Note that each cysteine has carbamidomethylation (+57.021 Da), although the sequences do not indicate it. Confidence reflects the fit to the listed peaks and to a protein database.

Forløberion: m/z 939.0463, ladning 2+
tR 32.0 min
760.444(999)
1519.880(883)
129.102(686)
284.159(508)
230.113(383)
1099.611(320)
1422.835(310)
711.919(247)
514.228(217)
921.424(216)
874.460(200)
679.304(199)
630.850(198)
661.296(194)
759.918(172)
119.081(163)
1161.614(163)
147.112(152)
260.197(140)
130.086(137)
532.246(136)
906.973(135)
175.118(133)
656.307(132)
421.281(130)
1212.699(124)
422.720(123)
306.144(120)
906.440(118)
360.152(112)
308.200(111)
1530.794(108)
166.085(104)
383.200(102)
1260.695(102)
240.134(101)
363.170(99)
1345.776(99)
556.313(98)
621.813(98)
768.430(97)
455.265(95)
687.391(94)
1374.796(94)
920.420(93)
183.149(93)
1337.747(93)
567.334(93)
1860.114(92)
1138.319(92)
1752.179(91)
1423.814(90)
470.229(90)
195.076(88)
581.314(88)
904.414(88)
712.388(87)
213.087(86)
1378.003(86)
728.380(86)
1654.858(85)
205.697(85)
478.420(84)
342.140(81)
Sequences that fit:
* TQKPPILPSREAAEVLK (99%)
Mods: none
Precursor mass error: -0.1 ppm
Interpreted peaks:
mz,ion
129.102,y_1-H2O
130.086,y_1-NH3
147.112,y_1
213.087,b_2-NH3
230.113,b_2
260.197,y_2
308.200,internal PPI
421.281,internal PPIL
455.265,b_4
711.919,y_13^2
759.918,b_14^2
760.444,y_14^2
1099.611,y_10
1212.699,y_11
1422.835,y_13
1519.880,y_14

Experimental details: Peptides were fragmented with HCD. No biological sample was used; the peptides were synthesised.